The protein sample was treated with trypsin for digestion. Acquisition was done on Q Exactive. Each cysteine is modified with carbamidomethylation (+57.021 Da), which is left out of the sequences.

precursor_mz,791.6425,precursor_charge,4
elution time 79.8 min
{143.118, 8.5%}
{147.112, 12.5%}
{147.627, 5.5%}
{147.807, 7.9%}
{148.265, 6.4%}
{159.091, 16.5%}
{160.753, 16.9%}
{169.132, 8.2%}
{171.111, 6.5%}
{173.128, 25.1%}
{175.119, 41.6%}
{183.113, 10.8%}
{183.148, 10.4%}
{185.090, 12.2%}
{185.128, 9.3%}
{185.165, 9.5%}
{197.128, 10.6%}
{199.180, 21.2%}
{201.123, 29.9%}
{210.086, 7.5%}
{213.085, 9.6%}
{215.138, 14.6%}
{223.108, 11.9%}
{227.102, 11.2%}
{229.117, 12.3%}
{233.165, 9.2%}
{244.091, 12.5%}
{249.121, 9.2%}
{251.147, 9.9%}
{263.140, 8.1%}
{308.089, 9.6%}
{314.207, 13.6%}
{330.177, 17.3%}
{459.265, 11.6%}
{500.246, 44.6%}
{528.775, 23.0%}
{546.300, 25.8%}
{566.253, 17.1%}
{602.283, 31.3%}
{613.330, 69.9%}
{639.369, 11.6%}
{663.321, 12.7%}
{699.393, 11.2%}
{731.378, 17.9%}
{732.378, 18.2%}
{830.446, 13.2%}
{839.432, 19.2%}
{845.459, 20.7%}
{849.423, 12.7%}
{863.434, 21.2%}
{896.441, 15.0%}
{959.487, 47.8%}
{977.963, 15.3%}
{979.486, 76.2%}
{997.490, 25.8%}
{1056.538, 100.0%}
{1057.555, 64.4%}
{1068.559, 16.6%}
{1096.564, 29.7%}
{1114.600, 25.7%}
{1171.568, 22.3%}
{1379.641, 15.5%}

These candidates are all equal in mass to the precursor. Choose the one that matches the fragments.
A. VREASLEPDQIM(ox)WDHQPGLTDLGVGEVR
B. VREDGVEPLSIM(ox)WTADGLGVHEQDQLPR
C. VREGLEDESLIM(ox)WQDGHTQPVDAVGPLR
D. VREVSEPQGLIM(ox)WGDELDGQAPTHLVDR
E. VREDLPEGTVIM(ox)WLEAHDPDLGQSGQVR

E

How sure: near certain
Assignments:
143.118  LG-CO internal
159.091  immonium W
171.111  LG internal
173.128  TV-CO internal
175.119  y1
183.113  TV-H2O internal
185.090  DP-CO internal
201.123  TV internal
213.085  DP internal
227.102  PE internal
229.117  DL internal
314.207  TVI internal
459.265  y4
500.246  b4
528.775  y10++
546.300  y5
613.330  b5
731.378  y7
839.432  b7
896.441  b8
959.487  y9
977.963  y17++
979.486  b9-H2O
997.490  b9
1056.538  y10
1068.559  a10
1096.564  b10
1171.568  y11